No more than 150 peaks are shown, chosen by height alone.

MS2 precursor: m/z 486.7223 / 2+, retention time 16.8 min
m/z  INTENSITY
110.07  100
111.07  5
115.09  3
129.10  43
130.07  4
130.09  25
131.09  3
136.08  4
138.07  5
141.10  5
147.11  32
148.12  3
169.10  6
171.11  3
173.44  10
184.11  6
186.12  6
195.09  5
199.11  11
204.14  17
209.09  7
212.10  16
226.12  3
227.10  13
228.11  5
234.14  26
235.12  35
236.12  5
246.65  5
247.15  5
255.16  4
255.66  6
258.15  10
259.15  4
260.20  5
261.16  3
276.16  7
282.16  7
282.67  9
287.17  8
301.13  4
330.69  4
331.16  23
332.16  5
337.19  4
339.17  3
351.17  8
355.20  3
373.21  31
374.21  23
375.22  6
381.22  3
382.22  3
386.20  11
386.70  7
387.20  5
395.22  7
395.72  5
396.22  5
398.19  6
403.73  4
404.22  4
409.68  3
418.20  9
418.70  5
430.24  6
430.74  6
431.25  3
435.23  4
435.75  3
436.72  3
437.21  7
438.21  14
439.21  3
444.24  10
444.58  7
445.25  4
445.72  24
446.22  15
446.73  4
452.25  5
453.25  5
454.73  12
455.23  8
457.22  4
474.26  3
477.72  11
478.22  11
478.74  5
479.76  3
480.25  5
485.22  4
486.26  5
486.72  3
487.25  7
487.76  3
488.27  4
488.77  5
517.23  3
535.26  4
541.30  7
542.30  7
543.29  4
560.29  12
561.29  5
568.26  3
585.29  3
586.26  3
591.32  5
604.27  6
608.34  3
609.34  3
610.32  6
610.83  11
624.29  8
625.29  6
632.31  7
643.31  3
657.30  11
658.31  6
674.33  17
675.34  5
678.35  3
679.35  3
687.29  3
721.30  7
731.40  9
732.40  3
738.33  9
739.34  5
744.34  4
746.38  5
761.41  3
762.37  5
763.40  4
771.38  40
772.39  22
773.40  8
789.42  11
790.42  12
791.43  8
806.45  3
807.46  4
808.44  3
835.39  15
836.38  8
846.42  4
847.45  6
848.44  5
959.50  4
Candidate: HPNWSM(+15.99)GK (99%)
Mods: oxidation on M6 | Precursor error: +1.8 ppm | Bonds covered: 7 of 7 | Taxon: Fusobacterium nucleatum | Stretches of unproven order: none
Fragment ions: imm. H at 110.07; y1-H2O at 129.10; y7-CH4SO at 771.38; b2 at 235.12; y1 at 147.11; y1-NH3 at 130.09; b3-H2O at 331.16; y7-CH4SO M+1 at 772.39; y2 at 204.14; y6-CH4SO at 674.33; y7 at 835.39; y4 at 438.21; y5-CH4SO at 560.29; parent-CH4SO^2 at 454.73; parent-H2O^2 at 477.72; parent-H2O^2 M+1 at 478.22; y7-CH4SO^2 at 386.20; y6 at 738.33; y7^2 at 418.20; y3 at 351.17; parent-CH4SO^2 M+1 at 455.23; y5 at 624.29; y3-CH4SO at 287.17; y7-CH4SO M+2 at 773.40; y7 M+1 at 836.38; y7-CH4SO^2 M+1 at 386.70; y6-NH3 at 721.30; int. PNW at 398.19; y2-H2O at 186.12; y5 M+1 at 625.29; b5-H2O at 604.27; y6-CH4SO M+1 at 675.34; b3-H2O M+1 at 332.16; y5-CH4SO M+1 at 561.29; imm. H M+1 at 111.07; b2 M+1 at 236.12; y7^2 M+1 at 418.70; y7-CH4SO^2 M+2 at 387.20; y1-NH3 M+1 at 131.09; y1 M+1 at 148.12; y7-NH3^2 at 409.68; y4 M+1 at 439.21; b4-H2O at 517.23

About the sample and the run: The sample material stems from Fusobacterium nucleatum subsp. nucleatum ATCC 23726. Proteins alkylated, acetone precipitated and trypsin digested; peptides desalted and analysed by nano LC-MS/MS on an Orbitrap Fusion with PicoView ion source. Recorded for this sample: strain: ATCC 23726. Protein cleavage by trypsin. Instrument used: Orbitrap Fusion. Fragmentation used: HCD.